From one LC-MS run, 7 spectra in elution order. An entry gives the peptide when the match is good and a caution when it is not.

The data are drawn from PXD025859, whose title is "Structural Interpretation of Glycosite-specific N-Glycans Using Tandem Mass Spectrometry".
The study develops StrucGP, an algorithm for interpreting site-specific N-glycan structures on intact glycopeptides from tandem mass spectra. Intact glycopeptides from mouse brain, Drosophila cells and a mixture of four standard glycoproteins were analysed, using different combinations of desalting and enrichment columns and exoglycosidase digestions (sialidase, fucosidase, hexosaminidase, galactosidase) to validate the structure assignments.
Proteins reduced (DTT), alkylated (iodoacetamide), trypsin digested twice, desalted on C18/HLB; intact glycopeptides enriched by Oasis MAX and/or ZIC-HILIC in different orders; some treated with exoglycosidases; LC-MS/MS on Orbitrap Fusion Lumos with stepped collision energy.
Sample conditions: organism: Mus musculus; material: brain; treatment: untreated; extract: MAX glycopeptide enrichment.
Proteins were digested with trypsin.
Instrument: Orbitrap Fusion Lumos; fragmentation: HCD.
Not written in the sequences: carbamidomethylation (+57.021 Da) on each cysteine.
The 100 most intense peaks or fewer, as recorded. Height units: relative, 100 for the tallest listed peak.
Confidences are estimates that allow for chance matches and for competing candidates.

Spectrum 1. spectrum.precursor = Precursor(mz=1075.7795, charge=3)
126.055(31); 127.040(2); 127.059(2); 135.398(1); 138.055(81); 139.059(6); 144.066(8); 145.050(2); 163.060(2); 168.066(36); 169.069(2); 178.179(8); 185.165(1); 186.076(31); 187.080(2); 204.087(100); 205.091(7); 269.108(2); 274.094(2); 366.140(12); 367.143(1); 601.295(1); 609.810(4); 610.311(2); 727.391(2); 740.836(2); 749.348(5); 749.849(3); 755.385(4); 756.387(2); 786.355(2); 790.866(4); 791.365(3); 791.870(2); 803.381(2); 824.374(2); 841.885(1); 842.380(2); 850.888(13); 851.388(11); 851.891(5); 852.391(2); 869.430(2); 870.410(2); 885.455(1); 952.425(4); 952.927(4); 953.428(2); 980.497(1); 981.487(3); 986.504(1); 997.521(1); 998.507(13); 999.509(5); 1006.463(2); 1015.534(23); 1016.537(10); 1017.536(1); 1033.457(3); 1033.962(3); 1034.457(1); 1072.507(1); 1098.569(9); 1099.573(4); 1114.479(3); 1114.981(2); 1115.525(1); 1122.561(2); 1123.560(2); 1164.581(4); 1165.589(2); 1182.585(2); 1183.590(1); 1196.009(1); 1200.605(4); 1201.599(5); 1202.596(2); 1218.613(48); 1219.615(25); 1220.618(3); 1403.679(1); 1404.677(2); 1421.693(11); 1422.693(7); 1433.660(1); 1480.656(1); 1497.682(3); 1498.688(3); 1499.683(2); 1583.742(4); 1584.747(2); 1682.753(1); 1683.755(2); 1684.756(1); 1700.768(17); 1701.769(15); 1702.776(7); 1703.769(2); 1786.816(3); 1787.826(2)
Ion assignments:
HexNAc	204.087
HexNAc fragment	138.055
HexNAc-2H2O	168.066
HexNAc-H2O	186.076
Y1	1700.768
Y1 M+1	1701.769
Y1^2	850.888
HexHexNAc	366.140
Y1^2 M+1	851.388
HexNAc fragment	144.066
HexNAc M+1	205.091
Y1 M+2	1702.776
HexNAc fragment M+1	139.059
Y0^2	749.348
Y1^2 M+2	851.891
Y2^2	952.425
Y2^2 M+1	952.927
Y3^2 M+1	1033.962
Y0^2 M+1	749.849
Y3^2	1033.457
Y0	1497.682
Y4^2	1114.479
Y0 M+1	1498.688
Y1^2 M+3	852.391
Y4^2 M+1	1114.981
Y1 M+3	1703.769
HexNAc-2H2O M+1	169.069
Y2^2 M+2	953.428
HexNAc-H2O M+1	187.080
b2	269.108
Y0 M+2	1499.683
HexHexNAc M+1	367.143
Y3^2 M+2	1034.457
y9	986.504
y8	885.455
Sequence: HMNETSHTQGSLR plus an N-glycan near 1728 Da; its composition is open - 90%
Neutral mass: 3224.317 Da

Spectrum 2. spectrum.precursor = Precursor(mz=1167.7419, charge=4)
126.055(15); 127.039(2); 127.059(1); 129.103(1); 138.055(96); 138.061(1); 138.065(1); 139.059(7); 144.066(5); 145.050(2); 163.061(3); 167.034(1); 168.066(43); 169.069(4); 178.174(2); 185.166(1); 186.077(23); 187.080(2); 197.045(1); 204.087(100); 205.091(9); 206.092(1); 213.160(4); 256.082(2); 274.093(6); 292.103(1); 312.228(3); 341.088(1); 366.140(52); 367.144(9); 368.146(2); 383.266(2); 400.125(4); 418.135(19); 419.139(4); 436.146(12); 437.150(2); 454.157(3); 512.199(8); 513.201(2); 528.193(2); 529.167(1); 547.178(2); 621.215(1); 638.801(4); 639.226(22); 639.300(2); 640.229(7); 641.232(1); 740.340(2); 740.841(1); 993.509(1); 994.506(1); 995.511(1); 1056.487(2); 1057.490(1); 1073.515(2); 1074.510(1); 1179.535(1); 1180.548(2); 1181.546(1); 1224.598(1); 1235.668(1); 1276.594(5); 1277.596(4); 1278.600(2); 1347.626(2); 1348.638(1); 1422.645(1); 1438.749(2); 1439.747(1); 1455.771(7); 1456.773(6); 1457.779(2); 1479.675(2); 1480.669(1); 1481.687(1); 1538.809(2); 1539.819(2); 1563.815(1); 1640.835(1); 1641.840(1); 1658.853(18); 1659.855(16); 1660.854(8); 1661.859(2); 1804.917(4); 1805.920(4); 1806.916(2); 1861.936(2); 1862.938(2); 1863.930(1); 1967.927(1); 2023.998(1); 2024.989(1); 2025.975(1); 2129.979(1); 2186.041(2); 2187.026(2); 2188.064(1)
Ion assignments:
HexNAc	204.087
HexNAc fragment	138.055
HexHexNAc	366.140
HexNAc-2H2O	168.066
HexNAc-H2O	186.077
Y1	1658.853
Y1 M+1	1659.855
HexNAc M+1	205.091
HexHexNAc M+1	367.144
Y1 M+2	1660.854
HexHexNAcFuc	512.199
HexNAc fragment M+1	139.059
Y0	1455.771
Y0 M+1	1456.773
NeuAc-H2O	274.093
HexNAc fragment	144.066
Y1+Fuc	1804.917
HexNAc-2H2O M+1	169.069
b2	213.160
Y1+Fuc M+1	1805.920
b3	312.228
Y0 M+2	1457.779
Y1 M+3	1661.859
Y2 M+1	1862.938
HexNAc-H2O M+1	187.080
Hex2HexNAc	528.193
y10	1073.515
Y1+Fuc M+2	1806.916
HexHexNAc M+2	368.146
Y4 M+1	2187.026
HexHexNAcFuc M+1	513.201
b4	383.266
y10-17	1056.487
Y2	1861.936
Y4	2186.041
NeuAc	292.103
y10 M+1	1074.510
HexNAc M+2	206.092
a2	185.166
y1-18	129.103
Y2 M+2	1863.930
y10-17 M+1	1057.490
Sequence: VLVAPPSEEANTTK with an N-glycan of about 3211 Da, composition not settled, taking the precursor as the M+1 isotope peak - 90%
Neutral mass: 4666.938 Da

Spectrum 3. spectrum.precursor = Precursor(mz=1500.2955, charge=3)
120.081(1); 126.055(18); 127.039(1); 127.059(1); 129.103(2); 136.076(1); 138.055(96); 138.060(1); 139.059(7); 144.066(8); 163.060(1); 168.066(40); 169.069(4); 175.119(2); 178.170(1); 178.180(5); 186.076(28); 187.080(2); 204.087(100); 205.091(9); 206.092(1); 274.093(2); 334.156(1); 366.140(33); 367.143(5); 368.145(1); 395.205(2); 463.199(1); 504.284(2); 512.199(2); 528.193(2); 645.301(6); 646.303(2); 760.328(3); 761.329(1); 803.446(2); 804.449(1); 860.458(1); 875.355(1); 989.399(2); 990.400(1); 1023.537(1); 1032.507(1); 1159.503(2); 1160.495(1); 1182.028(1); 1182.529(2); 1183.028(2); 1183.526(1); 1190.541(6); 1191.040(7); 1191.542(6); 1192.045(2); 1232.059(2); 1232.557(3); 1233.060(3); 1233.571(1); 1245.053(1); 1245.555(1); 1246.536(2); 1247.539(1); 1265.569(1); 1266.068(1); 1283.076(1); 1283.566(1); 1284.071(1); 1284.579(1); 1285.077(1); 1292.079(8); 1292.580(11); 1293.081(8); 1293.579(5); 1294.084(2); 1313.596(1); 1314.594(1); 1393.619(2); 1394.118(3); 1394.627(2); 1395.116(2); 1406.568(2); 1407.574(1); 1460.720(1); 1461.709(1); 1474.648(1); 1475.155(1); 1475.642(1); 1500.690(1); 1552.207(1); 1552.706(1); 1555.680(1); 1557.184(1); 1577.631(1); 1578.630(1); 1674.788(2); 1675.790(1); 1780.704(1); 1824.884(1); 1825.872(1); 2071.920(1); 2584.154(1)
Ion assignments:
HexNAc	204.087
HexNAc fragment	138.055
HexNAc-2H2O	168.066
HexHexNAc	366.140
HexNAc-H2O	186.076
Y1^2 M+1	1292.580
HexNAc M+1	205.091
Y1^2 M+2	1293.081
Y1^2	1292.079
HexNAc fragment	144.066
HexNAc fragment M+1	139.059
Y0^2 M+1	1191.040
Y0^2	1190.541
y5	645.301
Y0^2 M+2	1191.542
Y1^2 M+3	1293.579
HexHexNAc M+1	367.143
HexNAc-2H2O M+1	169.069
y6	760.328
Y2^2 M+1	1394.118
y8	989.399
y1	175.119
HexNAc-H2O M+1	187.080
Hex2HexNAc	528.193
Y0^2 M+3	1192.045
y10	1159.503
y11	1246.536
y5 M+1	646.303
y12	1406.568
Y2^2 M+2	1394.627
y3	395.205
b4	504.284
Y2^2	1393.619
HexHexNAcFuc	512.199
b6	803.446
Y3^2 M+1	1475.155
y14 M+1	1578.630
y11 M+1	1247.539
y14	1577.631
y6 M+1	761.329
y8 M+1	990.400
Y3^2	1474.648
y7	875.355
y12 M+1	1407.574
HexHexNAc M+2	368.145
HexNAc M+2	206.092
b6 M+1	804.449
Sequence: FKLDWLGNCSGLNDDSYGYR plus an N-glycan near 2118 Da; its composition is open, taking the precursor as the M+1 isotope peak - 90%
Neutral mass: 4497.865 Da

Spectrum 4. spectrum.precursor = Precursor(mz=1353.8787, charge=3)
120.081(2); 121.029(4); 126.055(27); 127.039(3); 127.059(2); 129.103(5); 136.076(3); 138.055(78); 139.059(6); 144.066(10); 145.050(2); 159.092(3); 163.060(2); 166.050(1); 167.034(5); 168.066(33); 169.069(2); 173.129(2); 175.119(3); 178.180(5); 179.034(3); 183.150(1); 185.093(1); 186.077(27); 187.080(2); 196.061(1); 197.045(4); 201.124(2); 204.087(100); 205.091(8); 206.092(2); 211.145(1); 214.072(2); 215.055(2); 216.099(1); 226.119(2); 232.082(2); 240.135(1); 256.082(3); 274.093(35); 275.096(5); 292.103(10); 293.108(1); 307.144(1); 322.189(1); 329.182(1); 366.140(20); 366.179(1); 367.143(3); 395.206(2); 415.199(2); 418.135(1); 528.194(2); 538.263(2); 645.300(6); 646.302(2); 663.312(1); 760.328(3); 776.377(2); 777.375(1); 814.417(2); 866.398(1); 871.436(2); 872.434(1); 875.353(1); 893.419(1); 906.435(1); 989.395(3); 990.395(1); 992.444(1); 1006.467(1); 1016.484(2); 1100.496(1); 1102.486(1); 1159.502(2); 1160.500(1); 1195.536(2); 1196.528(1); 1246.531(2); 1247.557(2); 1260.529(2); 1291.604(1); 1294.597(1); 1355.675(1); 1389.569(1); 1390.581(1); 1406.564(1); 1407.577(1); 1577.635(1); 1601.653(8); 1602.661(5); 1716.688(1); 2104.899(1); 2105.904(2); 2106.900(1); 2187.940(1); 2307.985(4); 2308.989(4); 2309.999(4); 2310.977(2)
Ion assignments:
HexNAc	204.087
HexNAc fragment	138.055
NeuAc-H2O	274.093
HexNAc-2H2O	168.066
HexNAc-H2O	186.077
HexHexNAc	366.140
HexNAc fragment	144.066
NeuAc	292.103
HexNAc M+1	205.091
HexNAc fragment M+1	139.059
y5	645.300
NeuAc-H2O M+1	275.096
Y1 M+1	2308.989
Y1 M+2	2309.999
Y1	2307.985
imm(Y)	136.076
y1	175.119
y6	760.328
HexHexNAc M+1	367.143
imm(W)	159.092
y8	989.395
b3	415.199
HexNAc-2H2O M+1	169.069
y10	1159.502
HexNAc-H2O M+1	187.080
y11	1246.531
Y0 M+1	2105.904
y5 M+1	646.302
Hex2HexNAc	528.194
a2	201.124
y3	395.206
HexNAc M+2	206.092
y8 M+1	990.395
y10 M+1	1160.500
y7	875.353
y9	1102.486
NeuAc M+1	293.108
Y0	2104.899
y12	1406.564
y12 M+1	1407.577
y14	1577.635
Y0 M+2	2106.900
Sequence: LDWLGN[Glycan:HexNAc5Hex4NeuAc1]CSGLNDDSYGYR - 90%
Share of listed intensity explained: 74% | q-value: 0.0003 | Protein's organism: Mus musculus | Neutral mass: 4058.614 Da | Order taken from the database: L1-W3, G5-N6, S14-Y15, G16-Y17

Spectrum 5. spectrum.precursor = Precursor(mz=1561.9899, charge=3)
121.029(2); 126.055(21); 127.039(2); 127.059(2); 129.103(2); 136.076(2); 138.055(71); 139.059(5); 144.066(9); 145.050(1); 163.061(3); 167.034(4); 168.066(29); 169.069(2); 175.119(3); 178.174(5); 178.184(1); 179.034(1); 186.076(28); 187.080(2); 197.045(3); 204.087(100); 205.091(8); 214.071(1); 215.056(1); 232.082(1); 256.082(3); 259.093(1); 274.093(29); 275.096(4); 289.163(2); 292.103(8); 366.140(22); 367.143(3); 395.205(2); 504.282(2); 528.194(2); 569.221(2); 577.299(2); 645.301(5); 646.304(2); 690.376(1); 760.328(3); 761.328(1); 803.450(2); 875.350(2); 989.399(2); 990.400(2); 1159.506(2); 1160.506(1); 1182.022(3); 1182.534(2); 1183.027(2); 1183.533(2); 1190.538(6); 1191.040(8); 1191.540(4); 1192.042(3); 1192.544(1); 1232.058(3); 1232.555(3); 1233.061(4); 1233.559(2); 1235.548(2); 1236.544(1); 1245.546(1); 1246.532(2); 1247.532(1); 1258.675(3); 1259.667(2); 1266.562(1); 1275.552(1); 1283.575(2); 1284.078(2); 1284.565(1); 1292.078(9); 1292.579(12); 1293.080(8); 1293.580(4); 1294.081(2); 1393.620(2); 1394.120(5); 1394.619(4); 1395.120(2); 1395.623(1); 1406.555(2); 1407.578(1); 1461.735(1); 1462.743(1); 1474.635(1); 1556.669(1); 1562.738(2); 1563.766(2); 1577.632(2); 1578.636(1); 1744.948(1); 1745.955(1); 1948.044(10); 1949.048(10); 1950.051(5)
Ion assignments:
HexNAc	204.087
HexNAc fragment	138.055
HexNAc-2H2O	168.066
NeuAc-H2O	274.093
HexNAc-H2O	186.076
HexHexNAc	366.140
Y1^2 M+1	1292.579
Y1^2	1292.078
HexNAc fragment	144.066
Y0^2 M+1	1191.040
Y1^2 M+2	1293.080
NeuAc	292.103
HexNAc M+1	205.091
Y0^2	1190.538
y5	645.301
HexNAc fragment M+1	139.059
Y2^2 M+1	1394.120
Y0^2 M+2	1191.540
Y2^2 M+2	1394.619
Y1^2 M+3	1293.580
NeuAc-H2O M+1	275.096
HexHexNAc M+1	367.143
y6	760.328
Y0^2 M+3	1192.042
y1	175.119
y8	989.399
Y2^2	1393.620
HexNAc-H2O M+1	187.080
HexNAc-2H2O M+1	169.069
y11	1246.532
y10	1159.506
Y2^2 M+3	1395.120
b6	803.450
y5 M+1	646.304
imm(Y)	136.076
y12	1406.555
y7	875.350
y3	395.205
y14	1577.632
b4	504.282
Hex2HexNAc	528.194
y8 M+1	990.400
y11 M+1	1247.532
y14 M+1	1578.636
y6 M+1	761.328
Y3^2	1474.635
y10 M+1	1160.506
Sequence: FKLDWLGNCSGLNDDSYGYR with an N-glycan of about 2304 Da, composition not settled - 90%
Neutral mass: 4682.948 Da

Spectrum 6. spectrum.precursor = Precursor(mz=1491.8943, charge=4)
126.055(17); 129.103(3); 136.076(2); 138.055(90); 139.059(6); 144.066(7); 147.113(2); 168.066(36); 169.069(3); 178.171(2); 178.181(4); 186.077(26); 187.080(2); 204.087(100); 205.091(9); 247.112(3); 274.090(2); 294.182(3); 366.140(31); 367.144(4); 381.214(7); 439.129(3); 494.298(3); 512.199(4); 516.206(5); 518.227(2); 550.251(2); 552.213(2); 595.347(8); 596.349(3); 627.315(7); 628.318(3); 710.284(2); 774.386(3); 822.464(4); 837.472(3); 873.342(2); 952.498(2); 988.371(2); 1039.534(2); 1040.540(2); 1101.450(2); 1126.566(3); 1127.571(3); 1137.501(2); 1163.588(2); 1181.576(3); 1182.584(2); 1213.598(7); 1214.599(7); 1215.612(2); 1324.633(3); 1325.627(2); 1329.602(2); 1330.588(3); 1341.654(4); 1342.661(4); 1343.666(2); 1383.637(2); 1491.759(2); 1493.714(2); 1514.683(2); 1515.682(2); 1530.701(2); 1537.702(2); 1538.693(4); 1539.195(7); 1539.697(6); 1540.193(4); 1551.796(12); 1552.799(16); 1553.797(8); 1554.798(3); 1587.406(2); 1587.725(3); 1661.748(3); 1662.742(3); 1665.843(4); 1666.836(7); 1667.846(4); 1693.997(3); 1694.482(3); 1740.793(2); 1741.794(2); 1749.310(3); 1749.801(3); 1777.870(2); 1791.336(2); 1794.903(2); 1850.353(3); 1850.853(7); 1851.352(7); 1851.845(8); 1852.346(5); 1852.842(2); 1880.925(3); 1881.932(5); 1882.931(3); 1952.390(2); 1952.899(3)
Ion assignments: -
Sequence: not identified
Neutral mass: 5963.548 Da

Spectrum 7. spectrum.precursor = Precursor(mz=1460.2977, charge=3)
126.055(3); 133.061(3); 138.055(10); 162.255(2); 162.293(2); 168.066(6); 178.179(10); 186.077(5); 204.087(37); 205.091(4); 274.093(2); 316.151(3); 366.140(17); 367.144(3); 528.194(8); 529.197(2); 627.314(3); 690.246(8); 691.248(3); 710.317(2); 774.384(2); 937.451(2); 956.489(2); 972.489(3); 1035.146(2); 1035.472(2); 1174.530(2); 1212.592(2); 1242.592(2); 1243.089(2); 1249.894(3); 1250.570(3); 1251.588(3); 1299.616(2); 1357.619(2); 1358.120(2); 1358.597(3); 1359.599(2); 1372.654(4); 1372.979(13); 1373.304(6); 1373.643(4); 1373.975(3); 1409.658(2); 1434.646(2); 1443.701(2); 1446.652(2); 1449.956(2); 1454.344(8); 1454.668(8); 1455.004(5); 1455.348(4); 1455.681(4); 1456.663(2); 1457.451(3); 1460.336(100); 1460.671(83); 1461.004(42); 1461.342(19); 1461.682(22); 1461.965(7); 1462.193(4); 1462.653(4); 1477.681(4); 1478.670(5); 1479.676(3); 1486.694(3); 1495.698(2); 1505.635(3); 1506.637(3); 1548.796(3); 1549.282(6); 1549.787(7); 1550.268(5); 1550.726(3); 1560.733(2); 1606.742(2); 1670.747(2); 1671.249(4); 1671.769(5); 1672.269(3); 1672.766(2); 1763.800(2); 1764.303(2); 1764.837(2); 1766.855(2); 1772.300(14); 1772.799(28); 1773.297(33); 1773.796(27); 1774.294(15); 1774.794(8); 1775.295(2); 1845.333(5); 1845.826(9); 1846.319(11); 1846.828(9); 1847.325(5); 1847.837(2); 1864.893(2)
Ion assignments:
HexNAc	204.087
Y1^2 M+2	1773.297
Y1^2 M+1	1772.799
Y1^2 M+3	1773.796
HexHexNAc	366.140
Y1^2	1772.300
Y1+Fuc^2 M+2	1846.319
HexNAc fragment	138.055
Y1+Fuc^2 M+3	1846.828
Y1+Fuc^2 M+1	1845.826
Hex2HexNAc	528.194
HexNAc-2H2O	168.066
Y1+Fuc^2	1845.333
HexNAc-H2O	186.077
b26-18^2	1478.670
Y0^2 M+1	1671.249
HexNAc M+1	205.091
b13	1505.635
y5	627.314
internal SID	316.151
HexHexNAc M+1	367.144
b13 M+1	1506.637
Y0^2	1670.747
y7	937.451
y6	774.384
Hex2HexNAc M+1	529.197
Sequence: DEDAENLGHFVMFPANGSIDLMYFPYYGK with an N-glycan of about 1038 Da, composition not settled - 90%
Neutral mass: 4377.871 Da